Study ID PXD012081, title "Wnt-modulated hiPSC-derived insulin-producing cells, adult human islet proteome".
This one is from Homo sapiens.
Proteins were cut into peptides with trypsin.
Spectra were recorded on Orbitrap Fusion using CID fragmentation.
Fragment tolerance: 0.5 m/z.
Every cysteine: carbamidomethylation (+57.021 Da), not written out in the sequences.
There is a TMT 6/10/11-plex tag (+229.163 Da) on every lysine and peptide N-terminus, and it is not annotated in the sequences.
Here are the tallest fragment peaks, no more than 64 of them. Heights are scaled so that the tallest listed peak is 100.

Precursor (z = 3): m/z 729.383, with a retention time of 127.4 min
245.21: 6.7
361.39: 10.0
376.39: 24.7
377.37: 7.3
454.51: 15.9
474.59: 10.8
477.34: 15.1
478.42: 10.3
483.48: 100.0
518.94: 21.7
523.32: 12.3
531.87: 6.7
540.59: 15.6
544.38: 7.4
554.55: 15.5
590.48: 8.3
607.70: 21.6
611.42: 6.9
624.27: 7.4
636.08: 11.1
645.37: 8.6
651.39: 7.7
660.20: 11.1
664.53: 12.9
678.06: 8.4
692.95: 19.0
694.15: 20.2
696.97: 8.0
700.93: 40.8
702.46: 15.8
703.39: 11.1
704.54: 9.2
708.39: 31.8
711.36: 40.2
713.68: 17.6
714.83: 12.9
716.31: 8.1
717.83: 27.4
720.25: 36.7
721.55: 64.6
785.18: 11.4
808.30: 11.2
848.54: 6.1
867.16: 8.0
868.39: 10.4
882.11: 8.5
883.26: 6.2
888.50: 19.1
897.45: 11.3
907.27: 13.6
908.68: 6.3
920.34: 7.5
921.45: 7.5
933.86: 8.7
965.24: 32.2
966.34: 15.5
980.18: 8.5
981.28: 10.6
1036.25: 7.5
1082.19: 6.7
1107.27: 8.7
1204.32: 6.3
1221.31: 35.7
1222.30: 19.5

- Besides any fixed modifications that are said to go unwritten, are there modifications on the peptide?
  Yes, this peptide has oxidation on M11.

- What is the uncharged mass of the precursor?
  Multiplying (m/z − 1.00728) by 3 gives a neutral mass of 2185.127 Da.

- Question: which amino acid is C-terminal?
  K, that is, lysine.

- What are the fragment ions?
  y6^2 483.48; b7^2 518.94; y2 523.32; y7^2 540.59; b8^2 554.55; b9^2 611.42; y3 624.27; b4 645.37; b10^2 660.20; y4 721.55; b5 808.30; y5 868.39; b6 907.27; y6 965.24; y6 isotope 966.34; b7 1036.25; b8 1107.27; b9-17 1204.32; b9 1221.31; b9 isotope 1222.30

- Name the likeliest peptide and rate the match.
  - NPGFYVEANPM[Oxidation]PTFK (confidence 0.99)

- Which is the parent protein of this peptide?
  1-phosphatidylinositol 4,5-bisphosphate phosphodiesterase gamma-1 (PLCG1, P19174), residues 779 to 793.

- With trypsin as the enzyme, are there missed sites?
  There are none.